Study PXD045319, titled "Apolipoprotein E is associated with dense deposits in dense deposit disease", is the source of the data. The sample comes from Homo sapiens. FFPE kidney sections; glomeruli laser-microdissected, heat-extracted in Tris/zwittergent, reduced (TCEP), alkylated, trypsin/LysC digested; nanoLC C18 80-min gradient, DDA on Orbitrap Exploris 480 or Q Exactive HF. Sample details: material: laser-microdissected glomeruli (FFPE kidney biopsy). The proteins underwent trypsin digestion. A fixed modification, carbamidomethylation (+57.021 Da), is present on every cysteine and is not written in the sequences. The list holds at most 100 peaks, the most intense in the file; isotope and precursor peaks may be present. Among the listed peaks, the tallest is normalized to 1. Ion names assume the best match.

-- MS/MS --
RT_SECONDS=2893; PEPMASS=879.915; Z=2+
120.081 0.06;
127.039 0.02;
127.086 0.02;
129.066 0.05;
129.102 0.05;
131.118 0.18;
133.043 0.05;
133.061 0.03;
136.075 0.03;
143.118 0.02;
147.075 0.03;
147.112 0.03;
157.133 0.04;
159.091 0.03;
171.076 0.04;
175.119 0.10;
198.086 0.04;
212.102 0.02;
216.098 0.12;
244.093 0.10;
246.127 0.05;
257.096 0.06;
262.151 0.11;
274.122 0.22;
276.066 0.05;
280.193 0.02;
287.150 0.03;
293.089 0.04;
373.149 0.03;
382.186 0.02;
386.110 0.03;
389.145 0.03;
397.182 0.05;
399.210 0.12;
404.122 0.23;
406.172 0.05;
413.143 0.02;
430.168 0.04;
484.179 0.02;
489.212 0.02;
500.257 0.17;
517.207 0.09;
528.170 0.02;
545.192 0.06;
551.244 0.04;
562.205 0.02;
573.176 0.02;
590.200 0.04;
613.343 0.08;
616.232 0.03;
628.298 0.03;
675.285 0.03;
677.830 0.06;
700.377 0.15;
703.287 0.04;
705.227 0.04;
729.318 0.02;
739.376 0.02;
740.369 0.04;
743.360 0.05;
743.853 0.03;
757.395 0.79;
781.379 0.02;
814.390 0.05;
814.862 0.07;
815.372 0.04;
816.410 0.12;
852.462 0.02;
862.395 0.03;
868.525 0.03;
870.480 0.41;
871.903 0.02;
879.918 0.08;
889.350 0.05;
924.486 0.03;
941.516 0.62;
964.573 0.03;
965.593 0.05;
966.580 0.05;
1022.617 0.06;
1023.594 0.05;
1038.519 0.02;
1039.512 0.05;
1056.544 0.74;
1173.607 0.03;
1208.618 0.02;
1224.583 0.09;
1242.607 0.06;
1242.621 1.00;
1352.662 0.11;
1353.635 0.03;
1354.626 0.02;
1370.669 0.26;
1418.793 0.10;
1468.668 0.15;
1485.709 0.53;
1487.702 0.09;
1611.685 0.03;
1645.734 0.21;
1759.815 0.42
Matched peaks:
m/z 175.119: y1
m/z 262.151: y2
m/z 399.210: y3
m/z 500.257: y4
m/z 613.343: y5
m/z 700.377: y6
m/z 757.395: y7
m/z 870.480: y8
m/z 941.516: y9
m/z 1056.544: y10
m/z 1242.621: y11
m/z 1370.669: y12
m/z 1485.709: y13
m/z 743.360: y13++
m/z 1645.734: y14
m/z 274.122: b2
m/z 389.145: b3
m/z 517.207: b4
m/z 703.287: b5
m/z 889.350: b7
m/z 382.186: y3-NH3
m/z 740.369: y7-NH3
m/z 852.462: y8-H2O
m/z 924.486: y9-NH3
m/z 1039.512: y10-NH3
m/z 1352.662: y12-H2O
m/z 1468.668: y13-NH3
m/z 814.862: y14-NH3++
m/z 246.127: a2
m/z 489.212: a4
m/z 879.918: p++
m/z 216.098: internal-DQ-CO
m/z 244.093: internal-DQ
m/z 276.066: internal-CD
m/z 373.149: internal-WDA
m/z 404.122: internal-CDQ
m/z 590.200: internal-CDQW
m/z 133.043: imm C(cam)
m/z 159.091: imm W
Best hit: ICDQWDALGSLTHSR - 99%
PTMs: only the fixed ones | Formula: C74H115N23O25S | Matched intensity: 71% | Cleavages seen: 14 of 14 | Stretches of unproven order: none